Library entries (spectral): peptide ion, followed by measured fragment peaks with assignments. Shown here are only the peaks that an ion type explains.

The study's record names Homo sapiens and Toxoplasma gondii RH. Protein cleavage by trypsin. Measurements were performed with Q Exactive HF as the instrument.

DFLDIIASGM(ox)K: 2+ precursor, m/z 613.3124
120.0813 Th, 4.3 Imm-F
129.1027 Th, 1.0 y1-H2O
199.1809 Th, 5.5 int. II-CO
201.1237 Th, 1.8 int. LD-CO
227.1763 Th, 2.5 int. II
229.1189 Th, 3.9 int. LD
235.1082 Th, 46.6 a2
263.1035 Th, 15.9 b2
287.1719 Th, 2.8 y3-CH4SO
294.1484 Th, 2.0 y2
342.2030 Th, 5.4 int. LDI
351.1691 Th, 6.8 y3
358.1764 Th, 1.8 b3-H2O
363.1331 Th, 1.7 int. ASGM(ox)
374.2040 Th, 16.5 y4-CH4SO
376.1870 Th, 9.6 b3
413.2385 Th, 2.6 int. DIIA
438.2021 Th, 18.9 y4
445.2422 Th, 24.5 y5-CH4SO
463.2218 Th, 1.2 a4
473.2057 Th, 1.6 b4-H2O
491.2154 Th, 19.3 b4
509.2404 Th, 26.0 y5
558.3262 Th, 42.5 y6-CH4SO
604.3022 Th, 3.9 b5
622.3235 Th, 43.2 y6
671.4109 Th, 32.5 y7-CH4SO
735.4074 Th, 23.1 y7
786.4376 Th, 100.0 y8-CH4SO
850.4371 Th, 54.5 y8
899.5208 Th, 53.2 y9-CH4SO
963.5137 Th, 21.8 y9
Confidence: very high, 99%

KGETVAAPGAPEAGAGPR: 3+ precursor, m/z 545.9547
155.0816 Th, 2.8 int. PG
175.1195 Th, 5.0 y1
199.1080 Th, 4.2 int. PE-CO
226.1189 Th, 4.0 int. APG
227.1024 Th, 5.5 int. PE
312.1660 Th, 2.3 y3-NH3
329.1927 Th, 2.3 y3
377.6972 Th, 15.9 y8²⁺
400.2319 Th, 2.7 y4
457.2517 Th, 18.5 y5
515.2874 Th, 5.2 b5
528.2896 Th, 56.1 y6
568.3020 Th, 2.8 b6-H2O
586.3192 Th, 11.4 b6
657.3458 Th, 77.5 b7
737.3608 Th, 3.3 y8-NH3
754.3868 Th, 100.0 y8
793.4169 Th, 8.0 b9-H2O
811.4362 Th, 41.1 b9
854.4817 Th, 4.9 a10
864.4603 Th, 5.0 b10-H2O
882.4611 Th, 58.9 b10
979.4993 Th, 4.6 y11
Confidence: very high, 99%